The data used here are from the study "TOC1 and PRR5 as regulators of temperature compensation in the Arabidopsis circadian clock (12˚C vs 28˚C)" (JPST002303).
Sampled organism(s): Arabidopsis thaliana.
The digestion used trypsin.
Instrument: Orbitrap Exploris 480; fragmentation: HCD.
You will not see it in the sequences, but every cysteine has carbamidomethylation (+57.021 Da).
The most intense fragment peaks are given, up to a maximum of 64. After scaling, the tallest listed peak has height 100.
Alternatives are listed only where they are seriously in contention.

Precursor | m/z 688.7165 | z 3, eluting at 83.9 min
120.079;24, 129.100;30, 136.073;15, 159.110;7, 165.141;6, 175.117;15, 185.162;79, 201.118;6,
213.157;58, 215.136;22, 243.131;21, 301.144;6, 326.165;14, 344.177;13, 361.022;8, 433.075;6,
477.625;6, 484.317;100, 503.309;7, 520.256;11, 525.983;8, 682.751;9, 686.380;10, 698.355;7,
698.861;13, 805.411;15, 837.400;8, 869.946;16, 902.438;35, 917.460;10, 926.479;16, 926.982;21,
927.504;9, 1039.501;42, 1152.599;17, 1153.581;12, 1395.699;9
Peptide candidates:
  LVLETLGSVLHSESDPLVR - highly likely
Elemental formula: C91H154N24O30; Calculated mass: 2063.1263 Da; Error: +0.7 ppm; Bonds covered: 10 of 18; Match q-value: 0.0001; Precursor neutral mass: 2063.128 Da
Identified fragments:
484.32,y4
185.16,a2
213.16,b2
1039.50,y9
902.44,y8
215.14,internal TL
926.98,y17++ iso1
243.13,internal LE
1152.60,y10
926.48,y17++
869.95,y16++
175.12,y1
805.41,y15++
326.17,internal DPL
344.18,internal LET
520.26,y9++
686.38,y6
1395.70,y13
698.36,y13++